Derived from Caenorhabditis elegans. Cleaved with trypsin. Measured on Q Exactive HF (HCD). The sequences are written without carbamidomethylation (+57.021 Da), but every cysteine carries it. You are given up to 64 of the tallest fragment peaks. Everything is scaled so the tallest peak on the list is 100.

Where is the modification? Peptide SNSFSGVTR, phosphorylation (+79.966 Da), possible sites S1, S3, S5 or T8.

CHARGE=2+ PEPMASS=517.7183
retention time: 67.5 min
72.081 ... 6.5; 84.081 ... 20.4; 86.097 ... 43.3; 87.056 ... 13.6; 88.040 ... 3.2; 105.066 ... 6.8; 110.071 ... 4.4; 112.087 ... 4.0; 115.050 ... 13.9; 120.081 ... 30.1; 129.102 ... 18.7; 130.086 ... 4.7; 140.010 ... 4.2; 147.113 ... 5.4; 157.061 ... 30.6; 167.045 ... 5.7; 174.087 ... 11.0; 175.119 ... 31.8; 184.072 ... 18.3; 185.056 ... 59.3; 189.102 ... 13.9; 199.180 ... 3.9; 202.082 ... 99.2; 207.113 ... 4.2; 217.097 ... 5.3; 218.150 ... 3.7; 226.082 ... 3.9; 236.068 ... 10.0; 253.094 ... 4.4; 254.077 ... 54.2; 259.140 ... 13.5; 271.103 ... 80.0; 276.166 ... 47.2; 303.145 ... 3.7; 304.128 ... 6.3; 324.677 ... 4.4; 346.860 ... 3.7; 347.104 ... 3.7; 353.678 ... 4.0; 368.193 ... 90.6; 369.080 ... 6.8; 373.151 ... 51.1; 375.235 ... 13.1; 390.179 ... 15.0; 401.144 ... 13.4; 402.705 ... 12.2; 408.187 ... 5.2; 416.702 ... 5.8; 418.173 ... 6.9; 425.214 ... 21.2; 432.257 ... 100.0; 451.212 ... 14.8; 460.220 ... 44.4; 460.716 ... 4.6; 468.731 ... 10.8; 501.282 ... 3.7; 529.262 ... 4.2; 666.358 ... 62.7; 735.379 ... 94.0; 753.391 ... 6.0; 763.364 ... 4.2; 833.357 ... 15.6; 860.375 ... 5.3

The site is S3, and the peptide is written SNS(ph)FSGVTR. The signal assigned to b2 at 202.082 and y7 at 833.357 is compatible with S3 and not with S1. The site that agrees with b3 at 369.080 and y6 at 666.358 is S3 and not S5. A fit to y2 at 276.166, y4 at 432.257 and y6 at 666.358 is obtained with S3 and not with T8.

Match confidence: 99%
Interpreted peaks:
V immonium: 72.081
N immonium: 87.056
R-NH3 immonium: 112.087
F immonium: 120.081
a2: 174.087
y1: 175.119
b2-H2O: 184.072
b2-NH3: 185.056
b2: 202.082
y2-NH3: 259.140
b3-H3PO4: 271.103
y2: 276.166
y6-H2O++: 324.677
y7-H3PO4++: 368.193
b3: 369.080
y3: 375.235
b4-H3PO4: 418.173
y8-H3PO4++: 425.214
y4: 432.257
precursor-H3PO4++: 468.731
y5-H2O: 501.282
y6: 666.358
y7-H3PO4: 735.379
y7: 833.357